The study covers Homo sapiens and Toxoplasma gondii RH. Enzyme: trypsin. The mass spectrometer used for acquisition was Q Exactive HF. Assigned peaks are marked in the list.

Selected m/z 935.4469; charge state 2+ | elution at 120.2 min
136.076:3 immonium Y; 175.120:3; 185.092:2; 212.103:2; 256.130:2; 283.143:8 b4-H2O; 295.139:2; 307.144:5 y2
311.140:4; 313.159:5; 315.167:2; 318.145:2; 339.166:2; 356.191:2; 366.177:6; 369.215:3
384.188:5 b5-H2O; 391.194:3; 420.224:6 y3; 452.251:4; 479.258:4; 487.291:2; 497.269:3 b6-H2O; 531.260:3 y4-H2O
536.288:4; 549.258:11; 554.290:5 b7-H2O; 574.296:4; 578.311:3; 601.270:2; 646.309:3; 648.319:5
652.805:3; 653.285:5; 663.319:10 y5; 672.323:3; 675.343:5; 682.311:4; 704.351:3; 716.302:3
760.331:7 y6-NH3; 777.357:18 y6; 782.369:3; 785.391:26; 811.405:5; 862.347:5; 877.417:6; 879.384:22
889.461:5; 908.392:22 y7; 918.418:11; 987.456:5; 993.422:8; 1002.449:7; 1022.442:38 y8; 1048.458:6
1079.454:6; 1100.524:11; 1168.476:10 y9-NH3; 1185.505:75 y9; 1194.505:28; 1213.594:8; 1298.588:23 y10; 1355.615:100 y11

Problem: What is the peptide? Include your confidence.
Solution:
#1 AGATTLGIYNMNNELC(cam)K 99%

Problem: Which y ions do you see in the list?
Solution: y2, y3, y5, y6, y7, y8, y9, y10 and y11.

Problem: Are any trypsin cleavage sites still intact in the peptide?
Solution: No.

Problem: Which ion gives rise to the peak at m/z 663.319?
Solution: The peak at m/z 663.319 is the ion y5, which here means the last 5 residues (NELCK), charge 1+.